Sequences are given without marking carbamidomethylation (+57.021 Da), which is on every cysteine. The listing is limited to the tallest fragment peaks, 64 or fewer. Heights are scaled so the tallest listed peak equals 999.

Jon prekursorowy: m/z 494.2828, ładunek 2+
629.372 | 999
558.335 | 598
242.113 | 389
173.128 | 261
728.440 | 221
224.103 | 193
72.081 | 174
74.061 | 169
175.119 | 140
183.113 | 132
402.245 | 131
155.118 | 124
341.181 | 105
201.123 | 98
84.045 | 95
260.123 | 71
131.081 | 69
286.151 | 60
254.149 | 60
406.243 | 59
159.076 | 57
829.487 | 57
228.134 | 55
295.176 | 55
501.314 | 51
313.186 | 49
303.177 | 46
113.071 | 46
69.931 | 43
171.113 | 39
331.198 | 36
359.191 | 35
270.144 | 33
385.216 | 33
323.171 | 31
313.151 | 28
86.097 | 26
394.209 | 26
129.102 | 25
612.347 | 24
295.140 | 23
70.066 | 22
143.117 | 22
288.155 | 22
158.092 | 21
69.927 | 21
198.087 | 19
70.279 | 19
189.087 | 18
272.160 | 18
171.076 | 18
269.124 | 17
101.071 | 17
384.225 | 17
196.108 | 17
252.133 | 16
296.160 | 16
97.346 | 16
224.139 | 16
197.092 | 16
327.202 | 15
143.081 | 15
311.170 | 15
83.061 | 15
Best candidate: ASTVAGVVQR (99%)
Molecular formula: C41H74N14O14
Mass error: +0.2 ppm
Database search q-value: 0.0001
Neutral mass: 986.551 Da
Order taken from the database: A1-S2
Ions assigned: 72.081 -> immonium V, 74.061 -> immonium T, 84.045 -> immonium Q-NH3, 101.071 -> immonium Q, 131.081 -> a2, 143.117 -> internal-VA-CO, 158.092 -> y1-NH3, 159.076 -> b2, 171.076 -> internal-ST-H2O, 171.113 -> internal-VA, 173.128 -> internal-TV-CO, 175.119 -> y1, 183.113 -> internal-TV-H2O, 189.087 -> internal-ST, 201.123 -> internal-TV, 228.134 -> internal-VQ, 242.113 -> b3-H2O, 254.149 -> internal-TVA-H2O, 260.123 -> b3, 270.144 -> internal-STV-H2O, 272.160 -> internal-TVA, 286.151 -> y2-NH3, 288.155 -> internal-STV, 303.177 -> y2, 327.202 -> internal-VVQ, 331.198 -> a4, 341.181 -> b4-H2O, 359.191 -> b4, 384.225 -> internal-GVVQ, 385.216 -> y3-NH3, 402.245 -> y3, 406.243 -> y8-H2O²⁺, 501.314 -> y4, 558.335 -> y5, 612.347 -> y6-NH3, 629.372 -> y6, 728.440 -> y7, 829.487 -> y8

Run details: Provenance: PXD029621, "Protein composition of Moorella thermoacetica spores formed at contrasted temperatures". The sample derives from Moorella thermoacetica ATCC 39073. The study asks how sporulation temperature affects the structure and protein composition of Moorella thermoacetica spores. Spores were produced at the optimal (55 °C) or low-limit (45 °C) temperature, and total spore protein extracts were compared by label-free shotgun proteomics on three biological replicates per temperature. Experimental condition: strain: ATCC 39073; material: spores; treatment: sporulation at 55 °C; medium: meat liver agar; extract: total spore protein extract. Digest: trypsin. MS instrument: Exactive Plus | fragmentation: HCD.